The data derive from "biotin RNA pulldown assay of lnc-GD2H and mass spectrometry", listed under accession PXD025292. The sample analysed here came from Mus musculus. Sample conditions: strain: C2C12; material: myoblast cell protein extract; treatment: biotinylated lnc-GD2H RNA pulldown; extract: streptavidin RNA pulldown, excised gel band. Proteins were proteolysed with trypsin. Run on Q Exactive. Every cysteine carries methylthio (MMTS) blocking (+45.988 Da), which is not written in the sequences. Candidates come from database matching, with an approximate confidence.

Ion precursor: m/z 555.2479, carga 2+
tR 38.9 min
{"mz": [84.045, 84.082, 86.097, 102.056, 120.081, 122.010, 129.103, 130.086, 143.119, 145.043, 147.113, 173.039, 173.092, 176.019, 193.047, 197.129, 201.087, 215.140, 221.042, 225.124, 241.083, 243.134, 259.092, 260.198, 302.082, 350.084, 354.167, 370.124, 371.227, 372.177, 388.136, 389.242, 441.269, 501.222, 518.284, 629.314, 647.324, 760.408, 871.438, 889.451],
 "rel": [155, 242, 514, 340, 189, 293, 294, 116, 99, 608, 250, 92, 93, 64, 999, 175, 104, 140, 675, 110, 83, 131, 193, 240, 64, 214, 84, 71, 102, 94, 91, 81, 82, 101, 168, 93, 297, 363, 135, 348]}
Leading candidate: CAELEEELK, 0.99
Elemental formula: C45H76N10O18S2
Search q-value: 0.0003
Taxon: Mus musculus
Measured neutral mass: 1108.481 Da
Residues whose order the peaks leave open: C1-A2
Matched peaks:
ion	m/z
y1	147.113
y2	260.198
y3	389.242
y4	518.284
y5	647.324
y6	760.408
y7	889.451
b2	221.042
b3	350.084
y1-18	129.103
y1-17	130.086
y3-18	371.227
y5-18	629.314
y7-18	871.438
a1	122.010
a2	193.047
int. AE-28	173.092
int. AE	201.087
int. EL-28	215.140
int. EL-18	225.124
int. EE-18	241.083
int. EL	243.134
int. EE	259.092
int. ELE-18	354.167
int. EEE-18	370.124
int. ELE	372.177
int. EEE	388.136
int. ELEE	501.222
imm. E-18	84.045
imm. K-17	84.082
imm. L/I	86.097
imm. E	102.056